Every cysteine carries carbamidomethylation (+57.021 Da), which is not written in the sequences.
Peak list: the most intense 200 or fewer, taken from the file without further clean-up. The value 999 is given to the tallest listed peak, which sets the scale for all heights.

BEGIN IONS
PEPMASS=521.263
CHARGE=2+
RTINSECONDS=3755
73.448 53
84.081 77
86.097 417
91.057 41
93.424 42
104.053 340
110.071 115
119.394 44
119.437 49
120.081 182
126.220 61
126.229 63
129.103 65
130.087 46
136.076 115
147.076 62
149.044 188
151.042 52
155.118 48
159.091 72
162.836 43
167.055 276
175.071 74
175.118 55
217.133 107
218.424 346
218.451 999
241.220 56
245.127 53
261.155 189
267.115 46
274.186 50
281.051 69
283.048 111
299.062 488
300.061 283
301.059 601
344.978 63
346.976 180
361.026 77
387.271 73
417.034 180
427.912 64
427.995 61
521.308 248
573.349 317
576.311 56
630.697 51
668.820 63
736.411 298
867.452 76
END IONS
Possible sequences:
1. SSMYWLRV: 0.99
PTMs: none
Chemical formula: C48H72N12O12S
Calculated mass: 1040.5113 Da
Cleavages seen: 5 of 7
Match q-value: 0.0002
Organism: Drosophila melanogaster
Observed mass: 1040.511 Da
Peak identities: {"86.097": "immonium L/I", "104.053": "immonium M", "573.349": "y4", "736.411": "y5", "136.076": "immonium Y", "867.452": "y6", "175.071": "b2", "387.271": "y3", "159.091": "immonium W", "147.076": "a2", "274.186": "y2"}

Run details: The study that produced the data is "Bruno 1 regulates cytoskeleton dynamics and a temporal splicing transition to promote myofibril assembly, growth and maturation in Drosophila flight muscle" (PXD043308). The analysed material came from Drosophila melanogaster. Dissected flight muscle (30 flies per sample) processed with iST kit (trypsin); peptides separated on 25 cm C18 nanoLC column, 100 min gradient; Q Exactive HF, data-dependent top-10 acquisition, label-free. The sample: material: flight muscle. Protein digestion was performed with trypsin. For these measurements the instrument was Q Exactive HF and fragmentation was done by HCD.